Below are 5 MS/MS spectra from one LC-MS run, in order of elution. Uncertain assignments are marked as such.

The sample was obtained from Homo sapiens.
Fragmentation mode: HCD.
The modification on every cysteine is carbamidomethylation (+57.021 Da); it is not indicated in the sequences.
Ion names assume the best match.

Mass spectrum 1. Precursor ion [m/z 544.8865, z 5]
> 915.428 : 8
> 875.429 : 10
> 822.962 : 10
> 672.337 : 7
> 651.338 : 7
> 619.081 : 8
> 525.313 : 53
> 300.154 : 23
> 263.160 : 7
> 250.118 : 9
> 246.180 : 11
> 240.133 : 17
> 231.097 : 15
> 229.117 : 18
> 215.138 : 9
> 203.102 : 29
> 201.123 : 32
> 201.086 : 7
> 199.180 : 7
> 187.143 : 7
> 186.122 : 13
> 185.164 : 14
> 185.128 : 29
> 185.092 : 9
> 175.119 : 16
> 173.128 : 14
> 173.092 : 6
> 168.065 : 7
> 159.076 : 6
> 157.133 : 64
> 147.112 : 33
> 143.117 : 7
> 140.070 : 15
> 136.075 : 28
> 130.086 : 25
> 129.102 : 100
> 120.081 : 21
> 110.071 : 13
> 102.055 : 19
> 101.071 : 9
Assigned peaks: E immonium at 102.055 | y1-18 at 129.102 | y1-17 at 130.086 | y1 at 147.112 | a2 at 203.102 | b2 at 231.097 | y2 at 246.180 | y15(2+) at 822.962
Sequences that fit: {"TEEKTCDLVGEKGKESEKELALVK": 0.60, "something else": 0.40}

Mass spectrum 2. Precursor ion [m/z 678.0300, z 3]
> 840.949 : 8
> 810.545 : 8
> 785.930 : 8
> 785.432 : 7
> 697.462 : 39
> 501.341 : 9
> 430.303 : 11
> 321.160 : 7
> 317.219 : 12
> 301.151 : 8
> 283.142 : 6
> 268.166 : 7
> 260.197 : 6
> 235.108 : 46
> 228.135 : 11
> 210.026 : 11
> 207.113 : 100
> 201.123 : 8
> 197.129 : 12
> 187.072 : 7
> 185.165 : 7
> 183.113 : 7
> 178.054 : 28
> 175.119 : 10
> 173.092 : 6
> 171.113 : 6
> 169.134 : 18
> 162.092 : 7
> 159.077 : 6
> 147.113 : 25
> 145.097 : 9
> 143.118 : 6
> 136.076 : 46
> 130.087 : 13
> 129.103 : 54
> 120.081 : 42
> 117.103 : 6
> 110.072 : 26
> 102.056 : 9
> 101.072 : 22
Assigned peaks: Q immonium at 101.072 | E immonium at 102.056 | F immonium at 120.081 | y1-18 at 129.103 | y1-17 at 130.087 | int(VA-28) at 143.118 | y1 at 147.113 | int(GE-28) at 159.077 | int(PV-28) at 169.134 | int(VA) at 171.113 | int(GE) at 187.072 | int(PV) at 197.129 | a2 at 207.113 | int(VQ) at 228.135 | b2 at 235.108 | y2 at 260.197 | int(PVA) at 268.166 | y3 at 317.219 | y4 at 430.303 | y5 at 501.341 | y7 at 697.462 | y15(2+) at 785.432 | y15(2+) isotope at 785.930 | y8 at 810.545 | y16-17(2+) at 840.949
Sequences that fit: {"SFVQGEESNDKIPVALGLK picked at isotope +1": 0.90}

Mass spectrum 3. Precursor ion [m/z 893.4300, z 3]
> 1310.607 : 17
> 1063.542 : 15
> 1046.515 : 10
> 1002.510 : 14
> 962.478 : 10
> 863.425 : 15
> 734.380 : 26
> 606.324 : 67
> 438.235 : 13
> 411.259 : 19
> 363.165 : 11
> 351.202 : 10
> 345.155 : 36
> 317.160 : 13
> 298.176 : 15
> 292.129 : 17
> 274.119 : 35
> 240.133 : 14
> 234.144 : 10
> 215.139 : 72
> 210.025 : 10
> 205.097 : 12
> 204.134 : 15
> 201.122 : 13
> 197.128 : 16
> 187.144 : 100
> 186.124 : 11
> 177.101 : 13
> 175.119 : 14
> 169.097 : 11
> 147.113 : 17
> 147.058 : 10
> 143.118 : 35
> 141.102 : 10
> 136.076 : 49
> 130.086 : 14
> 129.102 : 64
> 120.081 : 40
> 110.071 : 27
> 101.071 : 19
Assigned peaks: F immonium at 120.081 | y1-18 at 129.102 | y1-17 at 130.086 | y1 at 147.113 | y2-18 at 186.124 | y2 at 204.134 | int(APA) at 240.133 | int(GFS-18) at 274.119 | int(GFS) at 292.129 | y3 at 351.202 | int(GFSA) at 363.165 | y4 at 438.235 | y6 at 606.324 | y8 at 734.380 | y9 at 863.425 | y11-17 at 1046.515 | y11 at 1063.542 | y13 at 1310.607
Sequences that fit: {"(ac)-SSASAPPPRGFSAISCTVEGAPASFGK": 0.90}

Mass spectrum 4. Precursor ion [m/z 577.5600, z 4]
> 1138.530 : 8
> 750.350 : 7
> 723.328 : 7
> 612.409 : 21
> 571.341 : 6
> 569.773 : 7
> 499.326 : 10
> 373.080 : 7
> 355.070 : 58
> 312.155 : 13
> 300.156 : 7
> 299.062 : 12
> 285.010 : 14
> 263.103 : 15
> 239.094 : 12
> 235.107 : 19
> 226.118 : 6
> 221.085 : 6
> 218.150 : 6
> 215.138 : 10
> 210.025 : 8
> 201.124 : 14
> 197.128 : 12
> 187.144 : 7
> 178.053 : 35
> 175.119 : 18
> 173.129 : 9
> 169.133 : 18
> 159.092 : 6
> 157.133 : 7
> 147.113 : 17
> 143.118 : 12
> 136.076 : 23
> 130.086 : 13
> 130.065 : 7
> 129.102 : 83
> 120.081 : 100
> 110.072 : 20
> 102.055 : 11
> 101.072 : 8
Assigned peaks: E immonium at 102.055 | F immonium at 120.081 | a2 at 129.102 | y1-17 at 130.086 | y1 at 147.113 | int(PV-28) at 169.133 | int(IT-28) at 187.144 | int(PV) at 197.128 | y2-17 at 201.124 | int(IT) at 215.138 | y2 at 218.150 | int(DF-28) at 235.107 | int(DF) at 263.103 | int(PVD) at 312.155 | b5 at 499.326 | y10(2+) at 569.773 | b6 at 612.409 | y6 at 723.328 | y13(2+) at 750.350 | y10 at 1138.530
Sequences that fit: {"GVKITLPVDFVTADKFDENAK": 0.90}

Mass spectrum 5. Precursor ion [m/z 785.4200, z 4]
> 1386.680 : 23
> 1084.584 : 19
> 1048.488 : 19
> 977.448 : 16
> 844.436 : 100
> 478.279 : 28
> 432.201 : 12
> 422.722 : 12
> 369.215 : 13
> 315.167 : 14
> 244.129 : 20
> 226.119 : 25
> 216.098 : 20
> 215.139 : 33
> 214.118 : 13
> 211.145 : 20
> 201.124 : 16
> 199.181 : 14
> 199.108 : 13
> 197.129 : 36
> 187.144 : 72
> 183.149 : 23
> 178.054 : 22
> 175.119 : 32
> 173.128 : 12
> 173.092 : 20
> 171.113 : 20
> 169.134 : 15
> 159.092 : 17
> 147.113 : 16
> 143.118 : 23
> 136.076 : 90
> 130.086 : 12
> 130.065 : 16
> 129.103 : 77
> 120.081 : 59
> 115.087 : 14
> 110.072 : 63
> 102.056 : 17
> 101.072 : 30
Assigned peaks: Q immonium at 101.072 | E immonium at 102.056 | H immonium at 110.072 | Y immonium at 136.076 | a2 at 187.144 | b2-18 at 197.129 | int(AAA) at 214.118 | b2 at 215.139 | int(SGA) at 216.098 | int(TAA-18) at 226.119 | int(TAA) at 244.129 | int(TAAA) at 315.167 | b4-18 at 369.215 | y9 at 977.448 | y10 at 1048.488 | y13 at 1386.680
Sequences that fit: {"TLTAAAVSGAQPILSKLEPQIASASEYAHRG picked at isotope +1": 0.60, "something else": 0.40}